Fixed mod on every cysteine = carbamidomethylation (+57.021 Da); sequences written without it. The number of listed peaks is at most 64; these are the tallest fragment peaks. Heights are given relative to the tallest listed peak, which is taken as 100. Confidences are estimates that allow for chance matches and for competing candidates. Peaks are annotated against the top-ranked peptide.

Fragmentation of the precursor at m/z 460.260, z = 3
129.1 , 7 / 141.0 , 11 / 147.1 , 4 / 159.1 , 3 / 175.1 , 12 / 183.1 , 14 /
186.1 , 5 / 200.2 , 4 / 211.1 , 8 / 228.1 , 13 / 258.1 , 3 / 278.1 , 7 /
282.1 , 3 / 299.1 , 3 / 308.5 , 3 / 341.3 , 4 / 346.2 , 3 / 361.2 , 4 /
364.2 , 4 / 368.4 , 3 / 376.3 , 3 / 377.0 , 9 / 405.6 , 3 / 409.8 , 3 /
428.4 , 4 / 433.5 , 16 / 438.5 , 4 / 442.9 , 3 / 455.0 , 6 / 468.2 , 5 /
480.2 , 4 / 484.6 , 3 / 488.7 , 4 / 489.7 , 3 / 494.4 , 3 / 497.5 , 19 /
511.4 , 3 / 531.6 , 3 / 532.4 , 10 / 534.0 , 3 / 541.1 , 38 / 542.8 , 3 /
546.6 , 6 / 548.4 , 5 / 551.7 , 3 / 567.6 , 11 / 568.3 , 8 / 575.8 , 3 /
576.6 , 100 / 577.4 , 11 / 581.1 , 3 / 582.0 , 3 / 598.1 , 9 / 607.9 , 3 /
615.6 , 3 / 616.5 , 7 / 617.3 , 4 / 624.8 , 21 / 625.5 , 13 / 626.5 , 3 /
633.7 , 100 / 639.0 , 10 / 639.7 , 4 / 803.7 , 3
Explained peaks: 175.1 is y1+; 377.0 is y6++; 433.5 is y7++; 497.5 is y8++; 541.1 is y9++; 576.6 is y10++; 633.7 is y11++; 228.1 is b2+; 299.1 is b3+; 567.6 is y10-H2O++; 200.2 is a2+
Peptide: LNASQIHNAVRR
Conf.: 0.99
Modifications: none; Theoretical neutral mass: 1377.7589 Da; Explained intensity: 54%; Bond coverage: 7 of 11; Precursor neutral mass: 1377.758 Da

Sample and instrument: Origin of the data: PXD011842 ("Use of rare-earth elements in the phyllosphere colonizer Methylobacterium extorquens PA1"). Sample species: Methylorubrum extorquens PA1. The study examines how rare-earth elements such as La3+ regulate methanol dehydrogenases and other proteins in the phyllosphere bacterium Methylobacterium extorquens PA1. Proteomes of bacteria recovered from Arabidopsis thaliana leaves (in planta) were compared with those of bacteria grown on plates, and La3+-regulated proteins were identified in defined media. The protease here was trypsin. The peptide ions were fragmented by HCD; the mass spectrometer was Orbitrap Fusion. Fragment masses are of low resolution, good to about 0.5 m/z.